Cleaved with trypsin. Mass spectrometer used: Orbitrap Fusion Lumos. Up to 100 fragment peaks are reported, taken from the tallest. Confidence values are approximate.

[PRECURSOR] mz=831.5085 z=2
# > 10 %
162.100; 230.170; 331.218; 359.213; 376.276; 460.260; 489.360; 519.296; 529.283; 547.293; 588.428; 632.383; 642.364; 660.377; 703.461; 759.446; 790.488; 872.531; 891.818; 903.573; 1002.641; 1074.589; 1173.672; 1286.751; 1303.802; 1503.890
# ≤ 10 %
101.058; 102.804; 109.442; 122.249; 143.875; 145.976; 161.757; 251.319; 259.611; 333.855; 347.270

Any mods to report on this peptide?
Yes, it carries a TMT 6/10/11-plex tag on the N-terminus and a TMT 6/10/11-plex tag on K11.

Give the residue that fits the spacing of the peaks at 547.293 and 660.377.
Observed 113.084, residue mass 113.084, matched to leucine or isoleucine (L/I).

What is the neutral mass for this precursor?
Computed: 1661.002 Da. Method: (m/z − 1.00728) × 2.

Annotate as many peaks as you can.
cleaved tag 230.170, a1 331.218, b1 359.213, y1 376.276, b2 460.260, y2 489.360, a3 519.296, b3-H2O 529.283, b3 547.293, y3 588.428, a4 632.383, b4-H2O 642.364, b4 660.377, y4 703.461, b5 759.446, y5 790.488, b6 872.531, y6 903.573, y7 1002.641, b8 1074.589, b10 1286.751, y10 1303.802

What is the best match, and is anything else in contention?
[TMT6plex]-ETSIVISDVLK[TMT6plex]
Confidence: 99%

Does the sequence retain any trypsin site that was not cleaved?
Zero missed sites.

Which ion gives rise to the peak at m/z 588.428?
The ion at m/z 588.428 is y3, corresponding to the last 3 residues (VLK), charge 1+.

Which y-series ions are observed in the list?
y1, y2, y3, y4, y5, y6, y7 and y10.